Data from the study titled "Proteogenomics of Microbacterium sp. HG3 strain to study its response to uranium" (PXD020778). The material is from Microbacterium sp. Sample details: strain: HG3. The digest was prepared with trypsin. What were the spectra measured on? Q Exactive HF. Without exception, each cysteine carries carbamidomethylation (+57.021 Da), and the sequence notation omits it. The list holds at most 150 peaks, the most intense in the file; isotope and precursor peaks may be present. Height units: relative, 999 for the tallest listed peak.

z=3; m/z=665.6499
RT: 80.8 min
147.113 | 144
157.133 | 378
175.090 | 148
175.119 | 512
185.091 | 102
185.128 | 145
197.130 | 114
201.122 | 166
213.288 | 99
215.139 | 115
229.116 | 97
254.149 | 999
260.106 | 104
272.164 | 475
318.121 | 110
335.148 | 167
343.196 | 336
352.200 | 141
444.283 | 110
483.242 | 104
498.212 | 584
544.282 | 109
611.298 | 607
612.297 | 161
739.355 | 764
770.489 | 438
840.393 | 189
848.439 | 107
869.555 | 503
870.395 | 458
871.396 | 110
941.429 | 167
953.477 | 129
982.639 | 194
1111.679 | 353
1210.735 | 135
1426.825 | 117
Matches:
1. LTHMLEDLTAMQLYCR [highly likely]
Chemical formula: C85H139N23O26S3 | Precursor mass error: -7.3 ppm | Intensity explained: 50% | Backbone bonds with an ion: 12 of 15 | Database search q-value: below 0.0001 | Observed mass: 1993.928 Da | Residues the ladder does not order: L1-T2, L5-D7
Assigned peaks: 175.12 [y1]; 197.13 [b2-H2O]; 201.12 [internal DL-CO]; 215.14 [b2]; 229.12 [internal DL]; 260.11 [internal MQ]; 318.12 [y2-NH3]; 335.15 [y2]; 352.20 [b3]; 483.24 [b4]; 498.21 [y3]; 611.30 [y4]; 612.30 [y4 M+1]; 739.36 [y5]; 840.39 [b7]; 870.40 [y6]; 871.40 [y6 M+1]; 941.43 [y7]; 953.48 [b8]
Probable co-eluting peptide: GTLAINSEVEIVGLRPTVK [z=3] - 147.11 [y1]; 343.20 [b4]; 444.28 [y4]; 770.49 [y7]; 869.56 [y8]; 982.64 [y9]; 1111.68 [y10]; 1426.83 [y13]